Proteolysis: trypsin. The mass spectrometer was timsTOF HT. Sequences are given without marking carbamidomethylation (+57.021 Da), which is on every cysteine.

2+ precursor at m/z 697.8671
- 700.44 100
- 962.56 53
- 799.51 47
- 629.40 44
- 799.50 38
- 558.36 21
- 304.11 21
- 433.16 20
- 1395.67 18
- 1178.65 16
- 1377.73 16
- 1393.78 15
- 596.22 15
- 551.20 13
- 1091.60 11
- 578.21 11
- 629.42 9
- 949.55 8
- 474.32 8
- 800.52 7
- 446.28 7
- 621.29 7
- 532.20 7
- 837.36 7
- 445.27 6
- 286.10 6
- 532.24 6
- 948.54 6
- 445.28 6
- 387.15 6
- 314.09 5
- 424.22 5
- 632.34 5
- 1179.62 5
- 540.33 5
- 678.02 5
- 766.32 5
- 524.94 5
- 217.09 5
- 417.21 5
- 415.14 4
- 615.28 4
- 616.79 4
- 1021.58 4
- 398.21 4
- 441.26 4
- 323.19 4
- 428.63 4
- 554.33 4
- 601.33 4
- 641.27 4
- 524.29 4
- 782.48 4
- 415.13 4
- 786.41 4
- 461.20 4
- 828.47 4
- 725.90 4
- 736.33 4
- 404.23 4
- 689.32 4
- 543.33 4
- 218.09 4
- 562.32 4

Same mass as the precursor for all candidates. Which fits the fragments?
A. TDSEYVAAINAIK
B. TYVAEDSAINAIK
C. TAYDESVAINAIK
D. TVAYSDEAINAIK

Selected: A, TDSEYVAAINAIK.

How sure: firm
Peak identities: 700.44 (y7+), 962.56 (y9+), 799.51 (y8+), 629.40 (y6+), 558.36 (y5+), 304.11 (b3+), 433.16 (b4+), 1178.65 (y11+), 596.22 (b5+), 1091.60 (y10+), 578.21 (b5-H2O+), 837.36 (b8+), 445.27 (y4+), 286.10 (b3-H2O+), 766.32 (b7+), 415.14 (b4-H2O+), 782.48 (y8-NH3+)